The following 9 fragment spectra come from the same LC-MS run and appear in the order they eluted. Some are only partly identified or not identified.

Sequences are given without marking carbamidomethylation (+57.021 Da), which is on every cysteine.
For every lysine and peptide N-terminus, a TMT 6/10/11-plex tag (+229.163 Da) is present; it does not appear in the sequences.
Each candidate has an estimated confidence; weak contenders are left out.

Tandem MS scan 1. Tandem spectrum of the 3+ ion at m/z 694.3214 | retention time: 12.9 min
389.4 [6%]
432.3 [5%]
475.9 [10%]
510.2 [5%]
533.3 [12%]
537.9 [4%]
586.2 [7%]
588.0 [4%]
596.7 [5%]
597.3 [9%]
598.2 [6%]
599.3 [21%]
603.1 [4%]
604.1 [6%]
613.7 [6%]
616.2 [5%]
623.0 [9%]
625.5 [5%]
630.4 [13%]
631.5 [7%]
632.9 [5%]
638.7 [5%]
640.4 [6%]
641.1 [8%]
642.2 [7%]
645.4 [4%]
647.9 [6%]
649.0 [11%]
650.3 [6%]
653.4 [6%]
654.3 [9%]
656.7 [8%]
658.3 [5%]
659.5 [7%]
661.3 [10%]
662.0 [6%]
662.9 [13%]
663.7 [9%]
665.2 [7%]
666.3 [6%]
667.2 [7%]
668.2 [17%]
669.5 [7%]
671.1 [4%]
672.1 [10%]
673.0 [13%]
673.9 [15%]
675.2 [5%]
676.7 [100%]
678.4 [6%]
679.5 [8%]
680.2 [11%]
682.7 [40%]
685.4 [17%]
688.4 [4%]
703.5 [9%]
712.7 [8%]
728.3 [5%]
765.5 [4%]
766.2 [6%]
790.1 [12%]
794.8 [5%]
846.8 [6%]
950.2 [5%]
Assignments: no ion series assigned
Best candidate: N[Deamidated]QGGYGGSSSSSSYGSGRR (confidence 20%) / NQGGYGGSSSSSSYGSGR[Deamidated]R (confidence 10%) / NQ[Deamidated]GGYGGSSSSSSYGSGRR (confidence 5%)

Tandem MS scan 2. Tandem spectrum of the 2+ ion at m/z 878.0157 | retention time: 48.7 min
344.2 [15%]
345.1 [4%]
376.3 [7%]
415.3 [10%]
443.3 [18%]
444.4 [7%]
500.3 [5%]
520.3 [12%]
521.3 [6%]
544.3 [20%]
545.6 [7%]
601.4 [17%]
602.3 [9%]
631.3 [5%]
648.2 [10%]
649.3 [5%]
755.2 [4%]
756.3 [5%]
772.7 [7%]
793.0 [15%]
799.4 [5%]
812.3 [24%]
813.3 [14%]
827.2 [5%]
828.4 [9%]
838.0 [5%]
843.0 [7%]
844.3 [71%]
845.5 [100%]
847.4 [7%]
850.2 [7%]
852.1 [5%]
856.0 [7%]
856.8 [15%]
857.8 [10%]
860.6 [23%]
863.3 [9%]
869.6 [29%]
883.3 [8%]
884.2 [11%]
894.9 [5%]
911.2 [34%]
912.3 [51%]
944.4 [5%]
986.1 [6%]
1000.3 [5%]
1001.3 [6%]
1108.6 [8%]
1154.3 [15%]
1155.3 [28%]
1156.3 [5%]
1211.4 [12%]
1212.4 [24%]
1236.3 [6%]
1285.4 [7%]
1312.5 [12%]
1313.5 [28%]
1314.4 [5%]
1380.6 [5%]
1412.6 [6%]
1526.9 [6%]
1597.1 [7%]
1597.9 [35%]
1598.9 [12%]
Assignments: 376.3 [y(1) +K], 520.3 [y(3) +GS], 648.2 [y(4) +Q], 844.3 [y(6) +PV], 1000.3 [y(8) +GV], 1154.3 [y(10) +PG], 1211.4 [y(11) +G], 1312.5 [y(12) +T], 344.2 [b(1) +N], 443.3 [b(2) +V], 544.3 [b(3) +T], 601.4 [b(4) +G], 755.2 [b(6) +PG], 812.3 [b(7) +G], 911.2 [b(8) +V], 631.3 [y(4)-17], 827.2 [y(6)-17], 415.3 [a(2)], 883.3 [a(8)], 444.4 [b(2) M+1], 602.3 [b(4) M+1], 649.3 [y(4) M+1], 813.3 [b(7) M+1]
Best candidate: NVTGPGGVPVQGSK (confidence 99%)
Theoretical neutral mass: 1754.0092 Da; Explained intensity: 38%; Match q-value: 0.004; Protein match: Y-box-binding protein 1 (YBX1, P67809); Termini: one end was not made by the enzyme

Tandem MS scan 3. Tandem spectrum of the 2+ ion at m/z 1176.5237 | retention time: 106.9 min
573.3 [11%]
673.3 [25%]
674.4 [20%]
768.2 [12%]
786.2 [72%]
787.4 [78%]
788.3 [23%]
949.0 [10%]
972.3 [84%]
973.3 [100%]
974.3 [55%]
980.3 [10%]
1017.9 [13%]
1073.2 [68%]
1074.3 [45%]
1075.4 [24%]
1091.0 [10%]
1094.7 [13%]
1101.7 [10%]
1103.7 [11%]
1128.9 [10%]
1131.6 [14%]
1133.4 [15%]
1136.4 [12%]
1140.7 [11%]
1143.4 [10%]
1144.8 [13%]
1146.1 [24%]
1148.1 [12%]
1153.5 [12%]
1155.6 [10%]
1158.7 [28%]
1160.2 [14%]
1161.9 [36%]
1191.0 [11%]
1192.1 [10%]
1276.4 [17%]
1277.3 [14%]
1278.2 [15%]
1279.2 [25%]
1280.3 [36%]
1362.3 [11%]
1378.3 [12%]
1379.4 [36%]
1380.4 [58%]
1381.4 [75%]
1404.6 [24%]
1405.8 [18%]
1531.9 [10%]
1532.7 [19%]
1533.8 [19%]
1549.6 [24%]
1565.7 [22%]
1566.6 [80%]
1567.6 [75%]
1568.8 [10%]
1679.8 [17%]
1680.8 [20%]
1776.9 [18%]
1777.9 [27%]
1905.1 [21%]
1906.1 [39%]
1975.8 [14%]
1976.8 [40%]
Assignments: 1278.2 [y(12)], 1379.4 [y(13) +T], 1565.7 [y(14) +W], 573.3 [b(3) +DN[Deamidated]L], 787.4 [b(5) +TL], 973.3 [b(6) +W], 1276.4 [b(9) +TSD], 1404.6 [b(10) +Q], 1532.7 [b(11) +Q], 1776.9 [b(13) +DE], 1976.8 [b(15) +EA], 1143.4 [b(8)-18], 1133.4 [a(8)], 788.3 [b(5) M+1], 974.3 [b(6) M+1], 1277.3 [b(9) M+1], 1405.8 [b(10) M+1], 1533.8 [b(11) M+1]
Best candidate: DN[Deamidated]LTLWTSDQQDEEAGEGN (confidence 75%) / DNLTLWTSDQ[Deamidated]QDEEAGEGN (confidence 15%)
Protein match: 14-3-3 protein eta (YWHAH, Q04917)

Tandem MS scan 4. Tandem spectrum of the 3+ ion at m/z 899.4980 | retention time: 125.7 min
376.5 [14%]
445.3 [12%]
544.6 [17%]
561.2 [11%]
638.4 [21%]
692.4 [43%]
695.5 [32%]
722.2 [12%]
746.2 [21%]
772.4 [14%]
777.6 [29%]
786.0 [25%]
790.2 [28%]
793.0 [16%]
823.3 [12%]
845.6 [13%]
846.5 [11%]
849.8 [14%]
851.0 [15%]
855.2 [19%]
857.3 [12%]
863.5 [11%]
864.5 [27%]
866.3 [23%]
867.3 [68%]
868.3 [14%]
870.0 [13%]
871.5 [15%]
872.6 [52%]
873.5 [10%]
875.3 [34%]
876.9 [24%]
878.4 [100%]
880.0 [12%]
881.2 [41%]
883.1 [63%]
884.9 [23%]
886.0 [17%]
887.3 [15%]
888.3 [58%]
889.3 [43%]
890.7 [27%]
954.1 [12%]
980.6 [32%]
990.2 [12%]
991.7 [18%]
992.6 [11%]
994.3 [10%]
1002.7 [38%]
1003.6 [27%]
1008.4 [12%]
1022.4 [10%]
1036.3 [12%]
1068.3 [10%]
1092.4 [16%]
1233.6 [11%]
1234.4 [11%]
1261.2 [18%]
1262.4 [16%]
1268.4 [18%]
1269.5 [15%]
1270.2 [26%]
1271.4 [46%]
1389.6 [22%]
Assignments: 692.4 [y(5)], 1389.6 [y(9)], 695.5 [y(9)^2], 746.2 [y(10)^2 +T], 954.1 [y(14)^2], 561.2 [b(3) +TTE], 1036.3 [b(7)], 1002.7 [b(14)^2], 772.4 [b(5)-18 or y(11)-18^2], 790.2 [b(5) or y(6)-17]
Best candidate: TTETQVFVATPQKN[Deamidated]FLQER (confidence 45%)

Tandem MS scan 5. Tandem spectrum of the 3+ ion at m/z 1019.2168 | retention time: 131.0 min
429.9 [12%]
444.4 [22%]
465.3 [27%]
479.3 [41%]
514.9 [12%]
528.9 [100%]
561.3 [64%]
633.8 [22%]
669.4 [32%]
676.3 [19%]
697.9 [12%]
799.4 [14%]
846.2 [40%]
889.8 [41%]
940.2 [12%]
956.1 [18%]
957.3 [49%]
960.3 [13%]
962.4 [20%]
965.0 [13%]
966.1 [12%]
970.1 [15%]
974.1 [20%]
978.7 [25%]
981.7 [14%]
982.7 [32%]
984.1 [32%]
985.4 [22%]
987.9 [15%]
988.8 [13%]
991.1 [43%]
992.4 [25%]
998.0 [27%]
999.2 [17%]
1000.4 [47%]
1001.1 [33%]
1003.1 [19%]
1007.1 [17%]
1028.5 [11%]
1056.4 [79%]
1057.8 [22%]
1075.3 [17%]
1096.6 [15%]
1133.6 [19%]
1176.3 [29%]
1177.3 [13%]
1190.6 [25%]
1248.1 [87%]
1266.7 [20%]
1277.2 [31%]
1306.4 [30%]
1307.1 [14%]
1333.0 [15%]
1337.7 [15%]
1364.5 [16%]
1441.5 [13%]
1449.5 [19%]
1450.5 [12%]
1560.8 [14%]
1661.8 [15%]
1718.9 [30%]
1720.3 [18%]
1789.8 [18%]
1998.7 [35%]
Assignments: 561.3 [y(5)], 676.3 [y(6) +D], 846.2 [y(8) +GL], 974.1 [y(9) +Q], 1075.3 [y(10) +T], 1176.3 [y(11) +T], 1277.2 [y(12) +T], 1718.9 [y(17)], 1789.8 [y(18) +A], 1000.4 [y(20)^2 +PL], 1306.4 [y(24)^2], 1364.5 [y(25)^2 +D], 429.9 [b(4)^2], 957.3 [b(5) +V], 479.3 [b(5)^2], 1056.4 [b(6) +V], 528.9 [b(6)^2], 1266.7 [b(8) +PL], 633.8 [b(8)^2], 1337.7 [b(9) +A], 669.4 [b(9)^2], 697.9 [b(10)^2 +G], 889.8 [b(14)^2], 991.1 [b(16)^2 +TT], 1190.6 [b(20)^2], 1248.1 [b(21)^2 +D], 1333.0 [b(23)^2 +GL], 1441.5 [b(25)^2 +SE], 981.7 [b(16)-18^2], 1096.6 [b(18)-18^2], 1028.5 [a(6)], 940.2 [b(15)^2 or b(5)-17], 1177.3 [y(11) M+1]
Best candidate: VDKGVVPLAGTDGE[Dehydrated]TTTQGLDGLSER (confidence 30%) / VDKGVVPLAGT[Dehydrated]DGETTTQGLDGLSER (confidence 30%) / VDKGVVPLAGTD[Dehydrated]GETTTQGLDGLSER (confidence 25%)
Protein match: Fructose-bisphosphate aldolase C (ALDOC, P09972)

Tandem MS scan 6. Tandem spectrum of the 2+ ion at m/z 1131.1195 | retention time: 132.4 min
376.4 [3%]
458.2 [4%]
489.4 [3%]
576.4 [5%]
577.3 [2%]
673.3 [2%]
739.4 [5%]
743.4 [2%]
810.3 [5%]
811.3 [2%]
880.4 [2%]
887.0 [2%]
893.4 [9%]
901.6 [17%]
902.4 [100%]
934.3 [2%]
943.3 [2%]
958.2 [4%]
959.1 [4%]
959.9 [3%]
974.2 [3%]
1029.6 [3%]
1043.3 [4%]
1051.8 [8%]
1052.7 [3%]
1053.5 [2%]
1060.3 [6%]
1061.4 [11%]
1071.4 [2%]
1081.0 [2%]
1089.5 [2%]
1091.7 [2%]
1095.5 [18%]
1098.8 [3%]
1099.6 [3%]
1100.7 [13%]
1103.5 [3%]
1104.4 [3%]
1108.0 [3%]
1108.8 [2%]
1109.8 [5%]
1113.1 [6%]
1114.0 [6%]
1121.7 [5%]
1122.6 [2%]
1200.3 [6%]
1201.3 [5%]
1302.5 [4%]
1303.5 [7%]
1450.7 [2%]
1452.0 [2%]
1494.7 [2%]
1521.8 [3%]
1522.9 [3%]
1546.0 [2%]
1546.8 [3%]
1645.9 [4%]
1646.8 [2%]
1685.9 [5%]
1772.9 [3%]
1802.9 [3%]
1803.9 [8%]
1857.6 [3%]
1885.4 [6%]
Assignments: 489.4 [y(2) +LK], 576.4 [y(3) +S], 739.4 [y(4) +Y], 810.3 [y(5) +A], 1302.5 [y(9)], 1802.9 [y(13)], 902.4 [y(13)^2], 458.2 [b(2) +ID], 1071.4 [b(7)], 1200.3 [b(8) +E], 1450.7 [b(10) +SY], 1521.8 [b(11) +A], 893.4 [y(13)-18^2 or y(13)-17^2], 577.3 [y(3) M+1], 1201.3 [b(8) M+1]
Best candidate: IDTRNELESYAYSLK picked at isotope +1 (confidence 98%)
Theoretical neutral mass: 2259.2153 Da; Explained intensity: 42%; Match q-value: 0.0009; Protein match: Endoplasmic reticulum chaperone BiP (HSPA5, P11021)

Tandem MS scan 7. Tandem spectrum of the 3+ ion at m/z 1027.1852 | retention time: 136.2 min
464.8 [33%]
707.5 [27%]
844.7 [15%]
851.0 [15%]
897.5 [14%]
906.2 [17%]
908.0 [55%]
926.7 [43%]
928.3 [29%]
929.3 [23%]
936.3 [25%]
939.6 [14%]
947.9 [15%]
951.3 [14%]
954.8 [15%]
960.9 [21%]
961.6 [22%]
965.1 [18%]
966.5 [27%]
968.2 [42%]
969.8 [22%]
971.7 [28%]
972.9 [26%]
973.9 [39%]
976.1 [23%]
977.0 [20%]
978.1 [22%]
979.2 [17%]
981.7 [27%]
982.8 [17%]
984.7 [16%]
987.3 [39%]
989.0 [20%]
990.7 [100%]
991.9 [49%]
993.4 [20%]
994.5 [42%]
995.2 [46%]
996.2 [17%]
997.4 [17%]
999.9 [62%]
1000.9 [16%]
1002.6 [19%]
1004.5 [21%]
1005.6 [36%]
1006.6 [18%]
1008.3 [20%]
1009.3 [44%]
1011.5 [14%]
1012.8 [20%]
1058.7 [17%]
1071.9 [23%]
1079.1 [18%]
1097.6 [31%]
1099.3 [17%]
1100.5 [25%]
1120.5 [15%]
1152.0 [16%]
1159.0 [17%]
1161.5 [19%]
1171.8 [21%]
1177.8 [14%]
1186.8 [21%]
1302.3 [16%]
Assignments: no ion series assigned
Best candidate: no peptide assigned

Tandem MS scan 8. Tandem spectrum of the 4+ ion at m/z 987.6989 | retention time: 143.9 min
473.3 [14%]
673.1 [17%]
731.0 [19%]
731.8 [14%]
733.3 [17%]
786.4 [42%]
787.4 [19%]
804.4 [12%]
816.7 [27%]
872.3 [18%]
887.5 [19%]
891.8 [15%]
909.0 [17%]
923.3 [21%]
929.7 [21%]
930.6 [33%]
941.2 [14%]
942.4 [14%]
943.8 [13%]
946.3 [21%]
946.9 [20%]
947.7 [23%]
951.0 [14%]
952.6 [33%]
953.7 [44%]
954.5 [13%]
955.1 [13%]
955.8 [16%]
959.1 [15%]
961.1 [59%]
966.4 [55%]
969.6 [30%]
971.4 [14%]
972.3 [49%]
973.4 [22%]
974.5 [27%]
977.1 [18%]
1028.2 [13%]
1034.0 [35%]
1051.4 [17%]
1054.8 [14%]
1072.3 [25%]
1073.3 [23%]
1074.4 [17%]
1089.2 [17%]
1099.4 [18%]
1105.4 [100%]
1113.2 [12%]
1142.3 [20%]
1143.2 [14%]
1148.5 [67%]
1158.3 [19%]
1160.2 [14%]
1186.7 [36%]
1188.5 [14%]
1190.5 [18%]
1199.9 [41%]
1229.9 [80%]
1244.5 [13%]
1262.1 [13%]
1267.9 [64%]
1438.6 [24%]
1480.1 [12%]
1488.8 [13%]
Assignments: 733.3 [y(6)], 1089.2 [y(9) +LQD], 891.8 [y(13)^2], 955.8 [y(14)^2 +Q], 1199.9 [y(19)^2], 1488.8 [y(24)^2], 673.1 [b(4)], 786.4 [b(5) +L], 972.3 [b(6) +W], 1072.3 [y(9)-17], 787.4 [b(5) M+1], 973.4 [b(6) M+1]
Best candidate: DNLTLWTSDM[Oxidation]QGDGEEQNKEALQDVEDENQ with a sodium ion in place of a proton (+21.982 Da); the site is not settled (confidence 40%)

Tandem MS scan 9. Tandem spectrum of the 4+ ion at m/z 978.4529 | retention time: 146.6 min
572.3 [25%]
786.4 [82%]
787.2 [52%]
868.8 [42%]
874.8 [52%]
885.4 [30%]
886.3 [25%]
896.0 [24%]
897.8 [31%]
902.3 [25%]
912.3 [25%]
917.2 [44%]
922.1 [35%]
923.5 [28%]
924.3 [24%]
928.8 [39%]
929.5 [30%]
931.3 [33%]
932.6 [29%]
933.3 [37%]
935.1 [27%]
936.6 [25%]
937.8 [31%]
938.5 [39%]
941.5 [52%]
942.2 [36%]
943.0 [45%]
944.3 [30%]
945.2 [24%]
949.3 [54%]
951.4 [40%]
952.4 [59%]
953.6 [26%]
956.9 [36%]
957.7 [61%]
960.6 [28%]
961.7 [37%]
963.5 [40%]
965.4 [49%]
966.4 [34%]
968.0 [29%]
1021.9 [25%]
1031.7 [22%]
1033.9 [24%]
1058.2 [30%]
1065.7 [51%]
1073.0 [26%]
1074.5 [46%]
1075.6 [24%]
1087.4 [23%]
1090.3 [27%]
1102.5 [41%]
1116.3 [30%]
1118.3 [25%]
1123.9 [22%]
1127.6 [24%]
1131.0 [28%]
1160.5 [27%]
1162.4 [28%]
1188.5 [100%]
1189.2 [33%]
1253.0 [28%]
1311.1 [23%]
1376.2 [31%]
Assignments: 1090.3 [y(9)], 1074.5 [y(16)^2], 1253.0 [y(20)^2], 572.3 [b(3) +DNL], 786.4 [b(5) +TL], 1311.1 [b(19)^2], 1160.5 [y(18)^2 or b(8)], 787.2 [b(5) M+1]
Best candidate: DNLTLWTSDMQGDGEEQNKEALQDVEDEN[Deamidated]Q (confidence 20%) / DNLTLWTSDMQGDGEEQNKEALQDVEDENQ picked at isotope +1 (confidence 15%) / DNLTLWTSDMQGDGEEQNKEALQDVEDENQ[Deamidated] (confidence 5%) / DNLTLWTSDMQGDGEEQNKEALQ[Deamidated]DVEDENQ (confidence 5%)

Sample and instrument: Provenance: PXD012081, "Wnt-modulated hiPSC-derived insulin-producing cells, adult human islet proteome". In terms of species, the sample is from Homo sapiens. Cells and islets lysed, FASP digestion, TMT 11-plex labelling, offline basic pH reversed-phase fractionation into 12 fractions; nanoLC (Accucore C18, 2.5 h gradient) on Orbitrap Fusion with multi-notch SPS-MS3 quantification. Sample details: run type: fraction series; material: hiPSC-derived pancreatic endocrine cells and adult pancreatic islets (mixed in TMT pool); extract: basic pH reversed-phase peptide fraction. Digestion of the proteins employed trypsin. Instrument: Orbitrap Fusion (fragmentation by CID). The fragment scans are low resolution (about ±0.5 m/z).